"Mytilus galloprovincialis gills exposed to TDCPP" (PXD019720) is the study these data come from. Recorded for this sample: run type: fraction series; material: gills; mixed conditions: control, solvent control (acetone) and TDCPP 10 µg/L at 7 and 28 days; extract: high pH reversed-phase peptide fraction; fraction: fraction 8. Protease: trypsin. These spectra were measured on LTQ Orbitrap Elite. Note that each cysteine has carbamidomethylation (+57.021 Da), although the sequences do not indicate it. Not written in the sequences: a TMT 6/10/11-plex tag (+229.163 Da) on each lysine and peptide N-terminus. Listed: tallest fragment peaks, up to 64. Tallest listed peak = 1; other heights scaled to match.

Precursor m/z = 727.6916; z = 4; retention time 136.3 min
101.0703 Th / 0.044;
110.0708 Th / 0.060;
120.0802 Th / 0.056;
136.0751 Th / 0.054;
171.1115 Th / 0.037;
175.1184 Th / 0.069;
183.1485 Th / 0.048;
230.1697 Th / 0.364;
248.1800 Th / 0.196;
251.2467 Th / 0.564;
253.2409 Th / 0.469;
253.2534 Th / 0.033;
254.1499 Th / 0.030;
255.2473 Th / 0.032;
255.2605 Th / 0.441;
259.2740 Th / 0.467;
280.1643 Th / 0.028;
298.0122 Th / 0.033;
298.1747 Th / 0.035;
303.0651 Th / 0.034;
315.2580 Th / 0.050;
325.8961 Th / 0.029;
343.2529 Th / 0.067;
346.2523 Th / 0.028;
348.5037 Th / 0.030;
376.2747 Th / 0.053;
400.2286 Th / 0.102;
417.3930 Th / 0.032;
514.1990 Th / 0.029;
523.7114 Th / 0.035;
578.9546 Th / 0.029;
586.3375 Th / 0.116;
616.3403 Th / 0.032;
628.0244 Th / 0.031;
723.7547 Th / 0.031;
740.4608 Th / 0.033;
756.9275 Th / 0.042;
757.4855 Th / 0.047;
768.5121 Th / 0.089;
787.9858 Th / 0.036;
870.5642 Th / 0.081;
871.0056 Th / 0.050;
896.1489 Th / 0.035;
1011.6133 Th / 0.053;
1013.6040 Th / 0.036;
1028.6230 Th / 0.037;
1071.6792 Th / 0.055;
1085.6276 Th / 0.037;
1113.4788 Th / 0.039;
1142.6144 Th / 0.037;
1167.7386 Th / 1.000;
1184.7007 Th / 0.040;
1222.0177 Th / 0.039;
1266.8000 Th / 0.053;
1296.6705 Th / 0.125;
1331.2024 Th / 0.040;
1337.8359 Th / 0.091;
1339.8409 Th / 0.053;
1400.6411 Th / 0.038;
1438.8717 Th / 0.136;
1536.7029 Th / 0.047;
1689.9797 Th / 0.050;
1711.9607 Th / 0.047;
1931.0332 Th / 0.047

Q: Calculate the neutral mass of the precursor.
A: Applying (m/z − 1.00728) × 4 yields 2906.737 Da.

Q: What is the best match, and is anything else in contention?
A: IQDKGPLQMTAVPTVLKPQR
Confidence: 99%

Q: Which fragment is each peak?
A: 101.0703 immonium Q, 175.1184 y1, 230.1697 whole tag, 280.1643 int VPT-18, 298.1747 int VPT, 315.2580 a1, 343.2529 b1, 400.2286 y3, 586.3375 b3, 740.4608 y4-17, 757.4855 y4, 768.5121 int PTVLK, 870.5642 y5, 871.0056 b12^2, 1167.7386 y8, 1266.8000 y9, 1337.8359 y10

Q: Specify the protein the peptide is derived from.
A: Uncharacterized protein (MGAL_10B033650, A0A8B6G177), residues 168 to 187.